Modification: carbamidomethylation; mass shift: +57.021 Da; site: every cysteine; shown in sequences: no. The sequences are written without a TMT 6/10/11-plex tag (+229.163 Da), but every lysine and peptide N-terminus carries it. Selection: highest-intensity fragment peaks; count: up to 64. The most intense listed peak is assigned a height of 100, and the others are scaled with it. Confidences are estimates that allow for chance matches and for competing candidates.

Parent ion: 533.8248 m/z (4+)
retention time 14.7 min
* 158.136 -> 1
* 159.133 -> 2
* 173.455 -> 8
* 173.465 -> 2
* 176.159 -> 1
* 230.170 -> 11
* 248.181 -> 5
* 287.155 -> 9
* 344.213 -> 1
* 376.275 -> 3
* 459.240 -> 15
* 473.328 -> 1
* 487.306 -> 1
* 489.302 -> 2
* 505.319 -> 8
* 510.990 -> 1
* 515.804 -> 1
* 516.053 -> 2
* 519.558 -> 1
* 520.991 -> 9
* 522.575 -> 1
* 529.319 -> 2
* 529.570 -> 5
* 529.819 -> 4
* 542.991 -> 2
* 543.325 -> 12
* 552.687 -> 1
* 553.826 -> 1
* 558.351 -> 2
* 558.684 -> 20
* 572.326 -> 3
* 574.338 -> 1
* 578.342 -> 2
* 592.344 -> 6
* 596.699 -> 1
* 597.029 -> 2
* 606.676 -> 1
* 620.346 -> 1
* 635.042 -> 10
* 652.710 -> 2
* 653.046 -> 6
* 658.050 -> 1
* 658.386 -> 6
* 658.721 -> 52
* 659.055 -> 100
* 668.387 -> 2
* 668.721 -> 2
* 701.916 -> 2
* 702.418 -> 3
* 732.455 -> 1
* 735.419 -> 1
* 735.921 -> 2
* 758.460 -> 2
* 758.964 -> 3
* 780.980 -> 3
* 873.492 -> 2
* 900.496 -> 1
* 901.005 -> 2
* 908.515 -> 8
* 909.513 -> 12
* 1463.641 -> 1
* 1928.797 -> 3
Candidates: {"NDIPKEKDEK": "confident"}
Matched intensity: 28%
Bond coverage: 9 of 9
Order not fixed by the main ion series: none
Fragment matches: 376.275 y1, 505.319 y2, 620.346 y3, 489.302 y4++, 553.826 y5++, 732.455 y6++, 780.980 y7++, 520.991 y7+++, 558.684 y8+++, 597.029 y9+++, 344.213 b1, 459.240 b2, 572.326 b3, 578.342 b6++, 543.325 b8+++, 487.306 y2-H2O, 529.319 prec-H2O++++, 529.570 prec-NH3++++, 230.170 cleaved tag, 529.819 prec-NH3++++ isotope

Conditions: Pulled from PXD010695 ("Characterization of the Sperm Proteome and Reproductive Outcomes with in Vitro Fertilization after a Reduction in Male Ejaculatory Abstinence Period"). Taxon: Homo sapiens. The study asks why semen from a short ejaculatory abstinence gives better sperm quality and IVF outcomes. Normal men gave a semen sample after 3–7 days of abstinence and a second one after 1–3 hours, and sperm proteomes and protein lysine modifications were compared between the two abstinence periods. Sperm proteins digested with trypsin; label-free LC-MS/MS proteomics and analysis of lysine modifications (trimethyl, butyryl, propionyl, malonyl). Sample details: material: sperm from semen; clinical group: normal. Protein cleavage by trypsin. MS instrument: Orbitrap Fusion | fragmentation: HCD.